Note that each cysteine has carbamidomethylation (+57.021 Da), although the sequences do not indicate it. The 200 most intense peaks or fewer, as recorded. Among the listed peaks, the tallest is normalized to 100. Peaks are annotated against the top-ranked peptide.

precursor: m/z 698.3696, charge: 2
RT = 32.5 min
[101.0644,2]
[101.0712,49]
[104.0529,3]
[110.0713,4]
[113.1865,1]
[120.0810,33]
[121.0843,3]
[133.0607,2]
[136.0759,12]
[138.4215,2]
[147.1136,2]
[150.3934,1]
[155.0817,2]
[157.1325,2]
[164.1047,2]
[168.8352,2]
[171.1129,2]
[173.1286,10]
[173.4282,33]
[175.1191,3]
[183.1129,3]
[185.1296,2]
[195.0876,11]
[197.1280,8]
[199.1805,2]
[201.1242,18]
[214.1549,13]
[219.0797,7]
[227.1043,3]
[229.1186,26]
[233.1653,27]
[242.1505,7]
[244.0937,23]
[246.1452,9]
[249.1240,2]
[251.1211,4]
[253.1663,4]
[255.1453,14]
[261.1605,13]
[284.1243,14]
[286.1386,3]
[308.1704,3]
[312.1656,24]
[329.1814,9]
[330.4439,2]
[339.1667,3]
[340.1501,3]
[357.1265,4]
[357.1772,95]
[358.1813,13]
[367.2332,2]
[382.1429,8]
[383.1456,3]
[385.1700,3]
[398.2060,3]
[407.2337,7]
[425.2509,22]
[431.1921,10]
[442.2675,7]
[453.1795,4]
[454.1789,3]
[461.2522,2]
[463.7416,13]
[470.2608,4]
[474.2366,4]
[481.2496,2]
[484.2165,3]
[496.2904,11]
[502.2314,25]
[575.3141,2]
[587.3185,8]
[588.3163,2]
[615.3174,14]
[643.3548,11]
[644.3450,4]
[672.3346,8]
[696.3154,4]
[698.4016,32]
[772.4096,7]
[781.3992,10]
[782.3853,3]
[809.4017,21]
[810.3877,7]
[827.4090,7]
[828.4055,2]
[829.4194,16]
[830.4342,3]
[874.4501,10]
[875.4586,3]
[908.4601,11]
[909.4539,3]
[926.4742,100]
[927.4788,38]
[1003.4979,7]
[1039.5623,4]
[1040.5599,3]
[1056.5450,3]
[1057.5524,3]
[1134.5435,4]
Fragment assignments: 255.1453 y2+ +HV; 312.1656 y3+ +G; 425.2509 y4+ +I; 496.2904 y5+ +A; 643.3548 y6+ +F; 772.4096 y7+ +E; 829.4194 y8+ +G; 926.4742 y9+ +P; 463.7416 y9++; 1039.5623 y10+ +L; 229.1186 b2+ +LD; 357.1772 b3+ +Q; 470.2608 b4+ +L; 908.4601 y9-H2O+; 575.3141 y11-H2O++; 339.1667 b3-H2O+; 340.1501 b3-NH3+; 201.1242 a2+; 329.1814 a3+; 442.2675 a4+; 155.0817 int PG; 157.1325 int AI-CO; 171.1129 int IG; 185.1296 int AI; 195.0876 int GH; 214.1549 int QL-CO; 242.1505 int QL; 244.0937 int DQ; 284.1243 int PGE; 308.1704 int IGH; 431.1921 int PGEF; 502.2314 int PGEFA; 615.3174 int PGEFAI; 101.0712 immonium Q; 110.0713 immonium H; 120.0810 immonium F; 121.0843 immonium F iso1; 358.1813 b3+ iso1; 927.4788 y9+ iso1; 1040.5599 y10+ iso1
Leading candidate: LDQLPGEFAIGHV
Confidence: firm, 99%
Molecular formula: C64H98N16O19
Precursor mass error: +3.7 ppm
Matched intensity: 65%
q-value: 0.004
Neutral mass: 1394.725 Da
Peptide ends: one end was not made by the enzyme

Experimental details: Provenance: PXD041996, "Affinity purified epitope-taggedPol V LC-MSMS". The sample is from Arabidopsis thaliana. Conditions of this sample: strain: T87 cell line; material: cultured cells; genotype: stably expressing 3xFLAG-10xHis-NRPE1 and GFP; extract: anti-FLAG affinity purified Pol V complex; medium: JPL3 medium. The digesting enzyme was trypsin. Acquisition details: instrument Q Exactive, fragmentation HCD.